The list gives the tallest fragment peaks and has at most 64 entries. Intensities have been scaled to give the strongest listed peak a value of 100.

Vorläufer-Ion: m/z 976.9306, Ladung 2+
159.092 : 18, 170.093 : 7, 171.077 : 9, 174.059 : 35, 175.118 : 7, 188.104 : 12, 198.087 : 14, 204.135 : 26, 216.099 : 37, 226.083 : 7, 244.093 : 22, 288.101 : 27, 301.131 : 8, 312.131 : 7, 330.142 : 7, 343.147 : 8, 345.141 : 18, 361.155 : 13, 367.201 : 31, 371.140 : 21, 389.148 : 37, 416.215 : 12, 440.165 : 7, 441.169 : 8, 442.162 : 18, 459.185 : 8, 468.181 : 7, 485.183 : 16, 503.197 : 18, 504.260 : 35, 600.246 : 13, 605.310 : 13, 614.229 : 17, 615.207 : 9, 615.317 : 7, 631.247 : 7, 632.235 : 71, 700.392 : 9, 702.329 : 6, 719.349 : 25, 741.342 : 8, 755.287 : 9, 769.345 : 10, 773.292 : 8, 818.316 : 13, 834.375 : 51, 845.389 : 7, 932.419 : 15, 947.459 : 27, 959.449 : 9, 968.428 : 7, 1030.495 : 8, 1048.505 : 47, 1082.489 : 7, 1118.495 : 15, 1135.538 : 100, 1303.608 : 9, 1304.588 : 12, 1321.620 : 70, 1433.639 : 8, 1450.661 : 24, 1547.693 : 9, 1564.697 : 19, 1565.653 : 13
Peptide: (ac)-MNTNEWSTIDNTHYGK
Confidence: very high, 99%
Close rivals: nothing close
Calculated mass: 1951.8370 Da
Precursor mass error: +4.9 ppm
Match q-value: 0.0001
Measured neutral mass: 1951.847 Da
Stretches of unproven order: G15-K16
Fragment annotation:
* 159.092 = imm. W
* 174.059 = b1+
* 188.104 = int NT-CO
* 198.087 = int NT-H2O
* 204.135 = y2+
* 216.099 = int NT
* 226.083 = int NE-H2O
* 244.093 = int NE
* 288.101 = b2+
* 301.131 = int HY
* 312.131 = int NTN-H2O
* 330.142 = int NTN
* 345.141 = int TNE
* 361.155 = a3+
* 367.201 = y3+
* 371.140 = b3-H2O+
* 389.148 = b3+
* 459.185 = int NTNE
* 485.183 = b4-H2O+
* 503.197 = b4+
* 504.260 = y4+
* 605.310 = y5+
* 614.229 = b5-H2O+
* 615.207 = b5-NH3+
* 632.235 = b5+
* 702.329 = y6-NH3+
* 719.349 = y6+
* 818.316 = b6+
* 834.375 = y7+
* 947.459 = y8+
* 968.428 = prec-NH3++
* 1030.495 = y9-H2O+
* 1048.505 = y9+
* 1135.538 = y10+
* 1303.608 = y11-H2O+
* 1304.588 = y11-NH3+
* 1321.620 = y11+
* 1433.639 = y12-NH3+
* 1450.661 = y12+
* 1547.693 = y13-NH3+
* 1564.697 = y13+

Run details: Recorded for this sample: organism: Plasmodium falciparum; strain: NF54; extract: streptavidin pull-down of biotinylated proteins; method: nanoLC-MS/MS Orbitrap Exploris 480 DDA positive mode. The digest was prepared with trypsin. Ion dissociation was performed by HCD.